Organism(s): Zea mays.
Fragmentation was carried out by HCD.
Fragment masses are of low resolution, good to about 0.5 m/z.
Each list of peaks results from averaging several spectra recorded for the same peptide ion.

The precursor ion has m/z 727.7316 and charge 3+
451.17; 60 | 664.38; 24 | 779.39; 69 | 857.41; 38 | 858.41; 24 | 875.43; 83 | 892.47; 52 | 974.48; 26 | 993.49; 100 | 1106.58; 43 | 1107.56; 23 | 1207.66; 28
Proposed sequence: QPIEVPPNVTLTLEEQFVK [fairly high]
Modified residues: none
Calculated monoisotopic mass: 2180.1729 Da
Residues the ladder does not order: Q1-E4, V5-P6, P7-N8, E14-K19
Peaks accounted for: {"y6": 779.39, "y7": 892.47, "y8": 993.49, "y9": 1106.58, "y10": 1207.66, "y15++": 857.41, "b6": 664.38, "b8": 875.43, "b9": 974.48, "b4-NH3": 451.17, "y9 isotope": 1107.56}